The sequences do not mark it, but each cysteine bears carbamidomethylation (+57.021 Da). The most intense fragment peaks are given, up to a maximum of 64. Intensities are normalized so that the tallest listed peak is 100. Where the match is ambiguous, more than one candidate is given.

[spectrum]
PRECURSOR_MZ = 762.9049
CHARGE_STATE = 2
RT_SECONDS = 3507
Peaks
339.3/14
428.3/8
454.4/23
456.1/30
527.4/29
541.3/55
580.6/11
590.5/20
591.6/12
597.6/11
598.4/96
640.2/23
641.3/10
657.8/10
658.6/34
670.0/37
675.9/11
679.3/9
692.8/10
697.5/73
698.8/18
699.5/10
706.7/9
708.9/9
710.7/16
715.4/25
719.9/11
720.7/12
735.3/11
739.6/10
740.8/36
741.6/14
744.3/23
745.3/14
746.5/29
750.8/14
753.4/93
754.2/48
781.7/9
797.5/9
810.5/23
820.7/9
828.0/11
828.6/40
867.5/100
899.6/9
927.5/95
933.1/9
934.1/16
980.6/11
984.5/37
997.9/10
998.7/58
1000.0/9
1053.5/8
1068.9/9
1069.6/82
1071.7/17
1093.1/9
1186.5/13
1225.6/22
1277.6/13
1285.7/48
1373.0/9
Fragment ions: y4 454.4, y5 +S 541.3, y6 +G 598.4, y7 +V 697.5, y8 +I 810.5, y9 +G 867.5, y10 +M 998.7, y11 +A 1069.6, y13 +GV 1225.6, y14^2 +I 670.0, b5 456.1, b6 +A 527.4, b7 +M 658.6, b8 +G 715.4, b9 +I 828.6, b10 +V 927.5, b11 +G 984.5, b12 +S 1071.7, b13 +D 1186.5, b14 +V 1285.7, y10-H2O 980.6, b12-H2O 1053.5, a5 428.3, y3 or b4-H2O 339.3
Shortlist:
1. ADIGVAMGIVGSDVSK[+6.0201]: 0.99
Mods: a heavy SILAC label on K16; Chemical formula: C58[13C]6H111N17O23S; Theoretical neutral mass: 1523.7961 Da; Cleavages seen: 12 of 15; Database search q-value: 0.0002; Taxon: Mus musculus

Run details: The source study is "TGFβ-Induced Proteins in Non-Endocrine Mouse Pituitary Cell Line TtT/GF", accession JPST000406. Organism(s): Mus musculus. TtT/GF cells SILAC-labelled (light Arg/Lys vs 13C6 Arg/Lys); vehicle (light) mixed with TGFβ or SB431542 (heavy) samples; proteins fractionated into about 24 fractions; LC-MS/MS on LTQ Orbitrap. Sample details: strain: TtT/GF; material: cultured cells; silac mix: vehicle (light) and TGFβ (heavy); fraction: fraction 2. The digesting enzyme was trypsin. Mass spectrometer used: LTQ Orbitrap. Expect fragment mass errors of up to 0.5 m/z.